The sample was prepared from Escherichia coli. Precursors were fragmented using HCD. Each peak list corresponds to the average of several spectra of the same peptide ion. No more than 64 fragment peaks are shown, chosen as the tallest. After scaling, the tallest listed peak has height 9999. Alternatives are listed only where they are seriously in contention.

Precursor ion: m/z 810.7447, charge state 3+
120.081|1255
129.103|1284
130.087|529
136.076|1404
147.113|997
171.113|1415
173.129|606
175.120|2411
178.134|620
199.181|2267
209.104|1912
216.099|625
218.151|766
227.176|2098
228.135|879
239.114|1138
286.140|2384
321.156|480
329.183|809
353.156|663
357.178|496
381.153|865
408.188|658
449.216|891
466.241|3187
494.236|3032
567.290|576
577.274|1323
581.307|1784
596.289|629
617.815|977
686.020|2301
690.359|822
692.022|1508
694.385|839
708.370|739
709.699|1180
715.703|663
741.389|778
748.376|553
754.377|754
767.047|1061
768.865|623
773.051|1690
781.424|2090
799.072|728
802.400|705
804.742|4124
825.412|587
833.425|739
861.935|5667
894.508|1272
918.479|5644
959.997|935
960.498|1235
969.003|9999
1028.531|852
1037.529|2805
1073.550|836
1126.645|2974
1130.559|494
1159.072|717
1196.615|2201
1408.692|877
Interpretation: IGDAHTIGTRPDNGMLSLGVSYR (confidence 99%)
Mods: none | Chemical formula: C103H168N32O34S | Monoisotopic mass: 2429.2121 Da | Share of listed intensity explained: 71% | Backbone bonds with an ion: 15 of 22 | From protein: Outer membrane protein A (ompA, P0A910) | Position in protein: 168-190
Peaks accounted for: y1+ at 175.120 | y5+ at 581.307 | y6+ at 694.385 | y7+ at 781.424 | y8+ at 894.508 | y11+ at 1196.615 | y13+ at 1408.692 | y15++ at 833.425 | y16++ at 861.935 | y17++ at 918.479 | y18++ at 969.003 | y19++ at 1037.529 | y20+++ at 715.703 | y21++ at 1130.559 | y22++ at 1159.072 | y22+++ at 773.051 | b2+ at 171.113 | b3+ at 286.140 | b4+ at 357.178 | b5+ at 494.236 | b7+ at 708.370 | b12++ at 617.815 | b15++ at 768.865 | b16++ at 825.412 | y2-NH3+ at 321.156 | y3-NH3+ at 408.188 | y18-H2O++ at 959.997 | y18-NH3++ at 960.498 | y19-H2O++ at 1028.531 | b6-H2O+ at 577.274 | b7-H2O+ at 690.359 | a4+ at 329.183 | a5+ at 466.241 | precursor-H2O+++ at 804.742 | internal AH at 209.104 | internal HT at 239.114 | internal GDAH at 381.153 | immonium Y at 136.076